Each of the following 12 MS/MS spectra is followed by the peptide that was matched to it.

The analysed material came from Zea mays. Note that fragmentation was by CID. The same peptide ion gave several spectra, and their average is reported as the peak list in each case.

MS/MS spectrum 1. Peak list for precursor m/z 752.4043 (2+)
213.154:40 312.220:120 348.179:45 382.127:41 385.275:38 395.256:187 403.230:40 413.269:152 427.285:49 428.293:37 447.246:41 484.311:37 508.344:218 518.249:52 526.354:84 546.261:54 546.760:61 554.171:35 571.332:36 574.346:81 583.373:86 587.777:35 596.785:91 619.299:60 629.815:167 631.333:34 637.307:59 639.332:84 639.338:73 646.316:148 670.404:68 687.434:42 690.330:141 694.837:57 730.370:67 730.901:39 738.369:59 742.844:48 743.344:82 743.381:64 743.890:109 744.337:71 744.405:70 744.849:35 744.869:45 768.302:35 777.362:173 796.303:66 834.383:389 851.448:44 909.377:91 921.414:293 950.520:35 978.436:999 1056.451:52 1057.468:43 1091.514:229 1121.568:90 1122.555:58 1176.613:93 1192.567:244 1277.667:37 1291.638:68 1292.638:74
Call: LVVTLGSGSATDEVR
Match probability: 0.99
Molecular formula: C63H110N18O24; Intensity explained: 68%
Peak identities:
213.154 40 b2+
312.220 120 b3+
348.179 45 unassigned
382.127 41 unassigned
385.275 38 a4+
395.256 187 b4-H2O+
403.230 40 y3+
413.269 152 b4+
427.285 49 unassigned
428.293 37 unassigned
447.246 41 unassigned
484.311 37 unassigned
508.344 218 b5-H2O+
518.249 52 y4+
526.354 84 b5+
546.261 54 y11++
546.760 61 y11++ isotope
554.171 35 unassigned
571.332 36 unassigned
574.346 81 unassigned
583.373 86 b6+
587.777 35 y12-H2O++
596.785 91 y12++
619.299 60 y5+
629.815 167 unassigned
631.333 34 unassigned
637.307 59 y13-H2O++
639.332 84 unassigned
639.338 73 unassigned
646.316 148 y13++
670.404 68 b7+
687.434 42 unassigned
690.330 141 y6+
694.837 57 unassigned
730.370 67 unassigned
730.901 39 unassigned
738.369 59 unassigned
742.844 48 unassigned
743.344 82 unassigned
743.381 64 precursor-H2O++
743.890 109 precursor-NH3++
744.337 71 unassigned
744.405 70 unassigned
744.849 35 unassigned
744.869 45 unassigned
768.302 35 unassigned
777.362 173 y7+
796.303 66 unassigned
834.383 389 y8+
851.448 44 unassigned
909.377 91 unassigned
921.414 293 y9+
950.520 35 unassigned
978.436 999 y10+
1056.451 52 unassigned
1057.468 43 unassigned
1091.514 229 y11+
1121.568 90 unassigned
1122.555 58 unassigned
1176.613 93 unassigned
1192.567 244 y12+
1277.667 37 unassigned
1291.638 68 y13+
1292.638 74 y13+ isotope

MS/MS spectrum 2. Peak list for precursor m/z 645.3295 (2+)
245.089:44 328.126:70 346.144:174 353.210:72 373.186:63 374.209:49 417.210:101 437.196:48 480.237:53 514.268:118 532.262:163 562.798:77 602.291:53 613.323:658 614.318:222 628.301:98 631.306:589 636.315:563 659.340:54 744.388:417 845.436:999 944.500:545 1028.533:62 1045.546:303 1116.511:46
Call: M(+15.99)PTVTIEQAQR
Match probability: 0.99
Molecular formula: C53H92N16O19S; Intensity explained: 80%
Peak identities:
245.089 44 b2+
328.126 70 b3-H2O+
346.144 174 unassigned
353.210 72 unassigned
373.186 63 unassigned
374.209 49 y3+
417.210 101 unassigned
437.196 48 unassigned
480.237 53 unassigned
514.268 118 y9-H2O++
532.262 163 unassigned
562.798 77 y10-H2O++
602.291 53 unassigned
613.323 658 precursor-CH4SO++
614.318 222 unassigned
628.301 98 unassigned
631.306 589 y5+
636.315 563 precursor-H2O++
659.340 54 b6+
744.388 417 y6+
845.436 999 y7+
944.500 545 y8+
1028.533 62 unassigned
1045.546 303 y9+
1116.511 46 unassigned

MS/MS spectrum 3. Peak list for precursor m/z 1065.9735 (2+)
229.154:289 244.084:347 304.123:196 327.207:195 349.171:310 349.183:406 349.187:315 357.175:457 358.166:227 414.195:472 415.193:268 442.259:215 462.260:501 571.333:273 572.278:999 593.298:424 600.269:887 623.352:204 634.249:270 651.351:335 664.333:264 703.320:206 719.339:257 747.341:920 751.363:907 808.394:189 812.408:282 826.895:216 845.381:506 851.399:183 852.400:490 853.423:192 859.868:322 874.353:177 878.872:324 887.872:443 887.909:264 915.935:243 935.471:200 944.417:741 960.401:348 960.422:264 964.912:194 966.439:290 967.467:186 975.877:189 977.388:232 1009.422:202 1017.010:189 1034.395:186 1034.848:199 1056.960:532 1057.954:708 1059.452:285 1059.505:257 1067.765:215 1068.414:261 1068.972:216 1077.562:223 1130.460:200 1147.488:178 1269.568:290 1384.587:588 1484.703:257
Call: NEIGWFDDTSNTSAMLSSR
Match probability: 0.99
Molecular formula: C89H135N25O34S; Intensity explained: 51%
Peak identities:
229.154 289 unassigned
244.084 347 b2+
304.123 196 unassigned
327.207 195 unassigned
349.171 310 unassigned
349.183 406 y3+
349.187 315 unassigned
357.175 457 b3+
358.166 227 unassigned
414.195 472 b4+
415.193 268 b4+ isotope
442.259 215 unassigned
462.260 501 y4+
571.333 273 unassigned
572.278 999 a5+
593.298 424 y5+
600.269 887 b5+
623.352 204 unassigned
634.249 270 unassigned
651.351 335 unassigned
664.333 264 y6+
703.320 206 unassigned
719.339 257 a6+
747.341 920 b6+
751.363 907 y7+
808.394 189 unassigned
812.408 282 unassigned
826.895 216 unassigned
845.381 506 unassigned
851.399 183 unassigned
852.400 490 y8+
853.423 192 unassigned
859.868 322 unassigned
874.353 177 unassigned
878.872 324 y16-H2O++
887.872 443 y16++
887.909 264 unassigned
915.935 243 unassigned
935.471 200 unassigned
944.417 741 y17++
960.401 348 unassigned
960.422 264 unassigned
964.912 194 unassigned
966.439 290 y9+
967.467 186 unassigned
975.877 189 unassigned
977.388 232 b8+
1009.422 202 unassigned
1017.010 189 unassigned
1034.395 186 unassigned
1034.848 199 unassigned
1056.960 532 precursor-H2O++
1057.954 708 unassigned
1059.452 285 unassigned
1059.505 257 unassigned
1067.765 215 unassigned
1068.414 261 unassigned
1068.972 216 unassigned
1077.562 223 unassigned
1130.460 200 unassigned
1147.488 178 unassigned
1269.568 290 y12+
1384.587 588 y13+
1484.703 257 unassigned

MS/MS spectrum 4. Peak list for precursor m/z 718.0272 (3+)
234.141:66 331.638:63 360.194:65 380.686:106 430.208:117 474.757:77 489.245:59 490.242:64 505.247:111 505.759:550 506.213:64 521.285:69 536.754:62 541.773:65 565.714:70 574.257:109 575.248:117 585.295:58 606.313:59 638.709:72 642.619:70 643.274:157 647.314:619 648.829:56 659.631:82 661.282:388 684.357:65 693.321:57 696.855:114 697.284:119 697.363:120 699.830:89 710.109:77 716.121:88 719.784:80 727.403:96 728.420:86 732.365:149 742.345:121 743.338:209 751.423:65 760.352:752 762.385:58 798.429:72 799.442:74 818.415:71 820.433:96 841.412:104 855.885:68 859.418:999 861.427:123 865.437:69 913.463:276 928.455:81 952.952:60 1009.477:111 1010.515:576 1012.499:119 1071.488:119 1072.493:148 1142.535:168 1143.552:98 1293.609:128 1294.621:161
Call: PAGAGYGSVVPDAPN(+0.98)AGAHTLTK
Match probability: 0.99
Molecular formula: C94H146N26O32; Intensity explained: 67%
Peak identities:
234.141 66 unassigned
331.638 63 unassigned
360.194 65 unassigned
380.686 106 unassigned
430.208 117 unassigned
474.757 77 unassigned
489.245 59 unassigned
490.242 64 unassigned
505.247 111 unassigned
505.759 550 y10++
506.213 64 unassigned
521.285 69 unassigned
536.754 62 unassigned
541.773 65 unassigned
565.714 70 unassigned
574.257 109 b7+
575.248 117 unassigned
585.295 58 unassigned
606.313 59 unassigned
638.709 72 unassigned
642.619 70 unassigned
643.274 157 b8-H2O+
647.314 619 y13++
648.829 56 unassigned
659.631 82 unassigned
661.282 388 b8+
684.357 65 unassigned
693.321 57 unassigned
696.855 114 y14++
697.284 119 unassigned
697.363 120 y14++ isotope
699.830 89 unassigned
710.109 77 unassigned
716.121 88 unassigned
719.784 80 unassigned
727.403 96 y7+
728.420 86 unassigned
732.365 149 a9+
742.345 121 b9-H2O+
743.338 209 unassigned
751.423 65 unassigned
760.352 752 b9+
762.385 58 unassigned
798.429 72 y8+
799.442 74 y8+ isotope
818.415 71 y17++
820.433 96 unassigned
841.412 104 b10-H2O+
855.885 68 unassigned
859.418 999 b10+
861.427 123 unassigned
865.437 69 unassigned
913.463 276 y9+
928.455 81 y19++
952.952 60 b21++
1009.477 111 unassigned
1010.515 576 y10+
1012.499 119 unassigned
1071.488 119 b12+
1072.493 148 b12+ isotope
1142.535 168 b13+
1143.552 98 b13+ isotope
1293.609 128 y13+
1294.621 161 y13+ isotope

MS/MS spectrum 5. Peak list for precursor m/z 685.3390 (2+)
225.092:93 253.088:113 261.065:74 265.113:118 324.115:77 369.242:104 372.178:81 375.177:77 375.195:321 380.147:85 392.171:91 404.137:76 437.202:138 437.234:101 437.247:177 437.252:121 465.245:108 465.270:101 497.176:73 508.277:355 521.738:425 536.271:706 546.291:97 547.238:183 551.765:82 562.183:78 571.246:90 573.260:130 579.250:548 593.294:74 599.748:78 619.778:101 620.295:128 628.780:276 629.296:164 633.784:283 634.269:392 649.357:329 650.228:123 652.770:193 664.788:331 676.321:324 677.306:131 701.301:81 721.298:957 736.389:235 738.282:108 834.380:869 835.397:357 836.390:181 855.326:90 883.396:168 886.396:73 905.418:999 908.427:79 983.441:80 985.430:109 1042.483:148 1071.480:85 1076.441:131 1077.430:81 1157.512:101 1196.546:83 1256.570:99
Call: LVDHALSSGDAER
Match probability: 0.99
Molecular formula: C56H92N18O22; Intensity explained: 66%
Peak identities:
225.092 93 int. DH-CO
253.088 113 int. DH
261.065 74 unassigned
265.113 118 unassigned
324.115 77 unassigned
369.242 104 unassigned
372.178 81 unassigned
375.177 77 unassigned
375.195 321 y3+
380.147 85 unassigned
392.171 91 unassigned
404.137 76 unassigned
437.202 138 int. DHAL
437.234 101 unassigned
437.247 177 a4+
437.252 121 unassigned
465.245 108 b4+
465.270 101 unassigned
497.176 73 unassigned
508.277 355 a5+
521.738 425 y10++
536.271 706 b5+
546.291 97 unassigned
547.238 183 y5+
551.765 82 unassigned
562.183 78 unassigned
571.246 90 unassigned
573.260 130 unassigned
579.250 548 y11++
593.294 74 unassigned
599.748 78 unassigned
619.778 101 y12-H2O++
620.295 128 unassigned
628.780 276 y12++
629.296 164 unassigned
633.784 283 unassigned
634.269 392 y6+
649.357 329 b6+
650.228 123 unassigned
652.770 193 unassigned
664.788 331 unassigned
676.321 324 precursor-H2O++
677.306 131 unassigned
701.301 81 unassigned
721.298 957 y7+
736.389 235 b7+
738.282 108 unassigned
834.380 869 y8+
835.397 357 y8+ isotope
836.390 181 y8+ 2nd isotope
855.326 90 unassigned
883.396 168 unassigned
886.396 73 unassigned
905.418 999 y9+
908.427 79 unassigned
983.441 80 unassigned
985.430 109 unassigned
1042.483 148 y10+
1071.480 85 unassigned
1076.441 131 unassigned
1077.430 81 unassigned
1157.512 101 y11+
1196.546 83 unassigned
1256.570 99 y12+

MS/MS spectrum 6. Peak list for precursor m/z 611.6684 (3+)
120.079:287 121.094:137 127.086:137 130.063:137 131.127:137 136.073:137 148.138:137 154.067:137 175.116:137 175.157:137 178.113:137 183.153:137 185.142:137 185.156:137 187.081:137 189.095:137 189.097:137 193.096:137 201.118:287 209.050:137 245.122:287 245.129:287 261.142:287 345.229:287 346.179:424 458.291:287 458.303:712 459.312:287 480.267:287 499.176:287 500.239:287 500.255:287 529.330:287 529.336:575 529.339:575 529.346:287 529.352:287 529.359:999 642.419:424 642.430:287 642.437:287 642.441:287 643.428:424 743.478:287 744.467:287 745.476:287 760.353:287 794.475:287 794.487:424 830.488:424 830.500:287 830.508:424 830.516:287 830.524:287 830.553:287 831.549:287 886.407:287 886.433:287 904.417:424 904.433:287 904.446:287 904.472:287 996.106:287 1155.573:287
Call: PFTPGPYSGVSTLALVAR
Match probability: 0.99
Molecular formula: C85H133N21O24; Intensity explained: 27%
Peak identities:
120.079 287 Imm-F
121.094 137 unassigned
127.086 137 unassigned
130.063 137 unassigned
131.127 137 unassigned
136.073 137 unassigned
148.138 137 unassigned
154.067 137 unassigned
175.116 137 y1+
175.157 137 unassigned
178.113 137 unassigned
183.153 137 unassigned
185.142 137 unassigned
185.156 137 unassigned
187.081 137 unassigned
189.095 137 unassigned
189.097 137 unassigned
193.096 137 unassigned
201.118 287 unassigned
209.050 137 unassigned
245.122 287 unassigned
245.129 287 b2+
261.142 287 unassigned
345.229 287 y3+
346.179 424 b3+
458.291 287 unassigned
458.303 712 y4+
459.312 287 y4+ isotope
480.267 287 unassigned
499.176 287 unassigned
500.239 287 unassigned
500.255 287 b5+
529.330 287 unassigned
529.336 575 unassigned
529.339 575 unassigned
529.346 287 y5+
529.352 287 unassigned
529.359 999 unassigned
642.419 424 unassigned
642.430 287 y6+
642.437 287 unassigned
642.441 287 unassigned
643.428 424 unassigned
743.478 287 y7+
744.467 287 unassigned
745.476 287 unassigned
760.353 287 b7+
794.475 287 unassigned
794.487 424 unassigned
830.488 424 unassigned
830.500 287 unassigned
830.508 424 y8+
830.516 287 unassigned
830.524 287 unassigned
830.553 287 unassigned
831.549 287 unassigned
886.407 287 b9-H2O+
886.433 287 unassigned
904.417 424 b9+
904.433 287 unassigned
904.446 287 unassigned
904.472 287 unassigned
996.106 287 unassigned
1155.573 287 unassigned

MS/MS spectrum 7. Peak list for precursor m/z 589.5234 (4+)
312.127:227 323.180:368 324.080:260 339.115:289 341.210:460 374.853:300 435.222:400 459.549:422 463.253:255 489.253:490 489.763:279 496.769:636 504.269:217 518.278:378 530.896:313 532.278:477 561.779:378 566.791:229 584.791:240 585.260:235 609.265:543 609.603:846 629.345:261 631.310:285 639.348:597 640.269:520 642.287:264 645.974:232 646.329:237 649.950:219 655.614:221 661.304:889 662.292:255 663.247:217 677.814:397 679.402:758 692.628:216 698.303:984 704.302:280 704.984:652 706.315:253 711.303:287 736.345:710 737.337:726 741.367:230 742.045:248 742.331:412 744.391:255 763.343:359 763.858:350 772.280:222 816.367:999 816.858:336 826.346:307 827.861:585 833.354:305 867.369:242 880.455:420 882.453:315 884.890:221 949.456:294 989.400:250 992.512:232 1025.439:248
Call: MLEGVGHC(+57.02)PHDDRPDLVHDR
Match probability: 0.99
Molecular formula: C97H151N33O32S2; Intensity explained: 32%
Peak identities:
312.127 227 unassigned
323.180 368 unassigned
324.080 260 unassigned
339.115 289 unassigned
341.210 460 unassigned
374.853 300 y9+++
435.222 400 unassigned
459.549 422 unassigned
463.253 255 unassigned
489.253 490 unassigned
489.763 279 unassigned
496.769 636 unassigned
504.269 217 y8++
518.278 378 unassigned
530.896 313 unassigned
532.278 477 unassigned
561.779 378 y9++
566.791 229 unassigned
584.791 240 unassigned
585.260 235 precursor-NH3++++
609.265 543 y15+++
609.603 846 y15+++ isotope
629.345 261 unassigned
631.310 285 unassigned
639.348 597 y5+
640.269 520 unassigned
642.287 264 y16+++
645.974 232 unassigned
646.329 237 unassigned
649.950 219 unassigned
655.614 221 unassigned
661.304 889 y17+++
662.292 255 unassigned
663.247 217 unassigned
677.814 397 unassigned
679.402 758 unassigned
692.628 216 unassigned
698.303 984 unassigned
704.302 280 y18+++
704.984 652 unassigned
706.315 253 b7-H2O+
711.303 287 unassigned
736.345 710 y12++
737.337 726 y6-NH3+
741.367 230 unassigned
742.045 248 unassigned
742.331 412 unassigned
744.391 255 unassigned
763.343 359 unassigned
763.858 350 unassigned
772.280 222 unassigned
816.367 999 y13++
816.858 336 y13++ isotope
826.346 307 unassigned
827.861 585 unassigned
833.354 305 unassigned
867.369 242 unassigned
880.455 420 unassigned
882.453 315 unassigned
884.890 221 y14++
949.456 294 unassigned
989.400 250 unassigned
992.512 232 unassigned
1025.439 248 unassigned

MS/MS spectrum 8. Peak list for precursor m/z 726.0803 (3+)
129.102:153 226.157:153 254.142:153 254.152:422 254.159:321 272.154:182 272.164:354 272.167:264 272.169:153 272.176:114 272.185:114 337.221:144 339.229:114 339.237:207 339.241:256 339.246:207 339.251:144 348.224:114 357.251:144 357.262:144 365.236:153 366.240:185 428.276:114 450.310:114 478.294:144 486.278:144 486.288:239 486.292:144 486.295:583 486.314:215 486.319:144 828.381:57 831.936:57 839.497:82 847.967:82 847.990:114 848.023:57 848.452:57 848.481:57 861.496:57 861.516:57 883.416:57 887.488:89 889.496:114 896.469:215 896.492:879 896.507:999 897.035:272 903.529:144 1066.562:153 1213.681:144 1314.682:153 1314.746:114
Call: LGTLPPGLITFYSTTKPLEK
Match probability: 0.90
Molecular formula: C103H166N22O29; Intensity explained: 31%
Peak identities:
129.102 153 y1-H2O+
226.157 153 unassigned
254.142 153 unassigned
254.152 422 b3-H2O+
254.159 321 unassigned
272.154 182 unassigned
272.164 354 b3+
272.167 264 unassigned
272.169 153 unassigned
272.176 114 unassigned
272.185 114 unassigned
337.221 144 unassigned
339.229 114 unassigned
339.237 207 int. KPL
339.241 256 unassigned
339.246 207 unassigned
339.251 144 unassigned
348.224 114 unassigned
357.251 144 unassigned
357.262 144 unassigned
365.236 153 unassigned
366.240 185 unassigned
428.276 114 unassigned
450.310 114 unassigned
478.294 144 int. PPGLI
486.278 144 unassigned
486.288 239 unassigned
486.292 144 y4+
486.295 583 unassigned
486.314 215 unassigned
486.319 144 unassigned
828.381 57 unassigned
831.936 57 unassigned
839.497 82 unassigned
847.967 82 y15++
847.990 114 unassigned
848.023 57 unassigned
848.452 57 unassigned
848.481 57 unassigned
861.496 57 unassigned
861.516 57 unassigned
883.416 57 unassigned
887.488 89 y16-H2O++
889.496 114 unassigned
896.469 215 unassigned
896.492 879 y16++
896.507 999 unassigned
897.035 272 unassigned
903.529 144 y8+
1066.562 153 y9+
1213.681 144 y10+
1314.682 153 y11+
1314.746 114 unassigned

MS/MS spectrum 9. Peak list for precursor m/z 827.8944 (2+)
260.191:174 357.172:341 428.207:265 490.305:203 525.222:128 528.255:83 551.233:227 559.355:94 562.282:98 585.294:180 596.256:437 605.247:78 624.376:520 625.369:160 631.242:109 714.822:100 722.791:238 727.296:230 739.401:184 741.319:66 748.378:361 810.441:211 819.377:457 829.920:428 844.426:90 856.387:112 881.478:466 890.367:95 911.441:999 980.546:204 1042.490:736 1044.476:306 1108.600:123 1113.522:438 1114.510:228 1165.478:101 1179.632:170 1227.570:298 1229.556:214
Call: LNEANAMYEEMVLK
Match probability: 0.99
Molecular formula: C71H115N17O24S2; Intensity explained: 55%
Peak identities:
260.191 174 y2+
357.172 341 b3+
428.207 265 b4+
490.305 203 y4+
525.222 128 b5-NH3+
528.255 83 unassigned
551.233 227 unassigned
559.355 94 unassigned
562.282 98 unassigned
585.294 180 unassigned
596.256 437 b6-NH3+
605.247 78 unassigned
624.376 520 unassigned
625.369 160 unassigned
631.242 109 unassigned
714.822 100 unassigned
722.791 238 unassigned
727.296 230 b7-NH3+
739.401 184 unassigned
741.319 66 unassigned
748.378 361 y6+
810.441 211 unassigned
819.377 457 precursor-NH3++
829.920 428 unassigned
844.426 90 unassigned
856.387 112 unassigned
881.478 466 unassigned
890.367 95 b8-NH3+
911.441 999 y7+
980.546 204 unassigned
1042.490 736 y8+
1044.476 306 unassigned
1108.600 123 unassigned
1113.522 438 y9+
1114.510 228 y9+ isotope
1165.478 101 b10+
1179.632 170 unassigned
1227.570 298 y10+
1229.556 214 unassigned

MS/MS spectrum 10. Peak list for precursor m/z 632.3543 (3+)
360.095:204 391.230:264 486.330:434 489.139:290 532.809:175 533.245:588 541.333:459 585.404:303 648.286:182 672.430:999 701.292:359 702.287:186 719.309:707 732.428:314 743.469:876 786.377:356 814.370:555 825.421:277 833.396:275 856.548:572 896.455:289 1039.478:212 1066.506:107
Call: LVEDEDLPQLASVVVLR
Match probability: 0.90
Molecular formula: C84H143N21O28; Intensity explained: 65%
Peak identities:
360.095 204 int. DED
391.230 264 unassigned
486.330 434 y4+
489.139 290 int. EDED
532.809 175 unassigned
533.245 588 unassigned
541.333 459 y10++
585.404 303 y5+
648.286 182 unassigned
672.430 999 y6+
701.292 359 b6+
702.287 186 b6+ isotope
719.309 707 unassigned
732.428 314 unassigned
743.469 876 y7+
786.377 356 a7+
814.370 555 b7+
825.421 277 unassigned
833.396 275 unassigned
856.548 572 y8+
896.455 289 unassigned
1039.478 212 b9+
1066.506 107 unassigned

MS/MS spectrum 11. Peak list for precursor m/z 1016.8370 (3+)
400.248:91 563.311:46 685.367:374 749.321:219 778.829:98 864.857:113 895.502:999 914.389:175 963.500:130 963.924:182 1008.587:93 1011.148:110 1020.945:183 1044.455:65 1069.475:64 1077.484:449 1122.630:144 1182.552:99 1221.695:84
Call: LQAIMSC(+57.02)HQC(+57.02)GGNVGDVVNIPIPQWVR
Match probability: 0.90
Molecular formula: C131H210N40O38S3; Intensity explained: 85%
Peak identities:
400.248 91 unassigned
563.311 46 unassigned
685.367 374 y5+
749.321 219 unassigned
778.829 98 b14++
864.857 113 b16++
895.502 999 y7+
914.389 175 b17++
963.500 130 unassigned
963.924 182 b18++
1008.587 93 y8+
1011.148 110 precursor-NH3+++
1020.945 183 b19++
1044.455 65 unassigned
1069.475 64 b9+
1077.484 449 b20++
1122.630 144 y9+
1182.552 99 b22++
1221.695 84 y10+

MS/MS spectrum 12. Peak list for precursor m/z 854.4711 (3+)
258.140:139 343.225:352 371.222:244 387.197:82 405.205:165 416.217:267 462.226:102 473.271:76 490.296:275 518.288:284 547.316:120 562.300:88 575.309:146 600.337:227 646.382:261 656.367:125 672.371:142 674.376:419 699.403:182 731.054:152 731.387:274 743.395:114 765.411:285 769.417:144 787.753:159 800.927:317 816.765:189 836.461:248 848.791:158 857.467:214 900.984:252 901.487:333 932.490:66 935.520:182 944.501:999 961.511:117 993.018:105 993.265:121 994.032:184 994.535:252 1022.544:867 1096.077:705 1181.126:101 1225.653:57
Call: LSGLFGVSSLAWTGHLVHVAIPGSR
Match probability: 0.99
Molecular formula: C118H185N33O31; Intensity explained: 87%
Peak identities:
258.140 139 b3+
343.225 352 a4+
371.222 244 b4+
387.197 82 unassigned
405.205 165 int. SGLF
416.217 267 y4+
462.226 102 unassigned
473.271 76 unassigned
490.296 275 a5+
518.288 284 b5+
547.316 120 a6+
562.300 88 unassigned
575.309 146 b6+
600.337 227 y6+
646.382 261 a7+
656.367 125 b7-H2O+
672.371 142 y13++
674.376 419 b7+
699.403 182 y7+
731.054 152 unassigned
731.387 274 unassigned
743.395 114 b8-H2O+
765.411 285 y14++
769.417 144 unassigned
787.753 159 y23+++
800.927 317 y15++
816.765 189 y24+++
836.461 248 y8+
848.791 158 unassigned
857.467 214 y16++
900.984 252 y17++
901.487 333 y17++ isotope
932.490 66 unassigned
935.520 182 y9+
944.501 999 y18++
961.511 117 b10+
993.018 105 unassigned
993.265 121 unassigned
994.032 184 y19++
994.535 252 y19++ isotope
1022.544 867 y20++
1096.077 705 y21++
1181.126 101 y23++
1225.653 57 y12-NH3+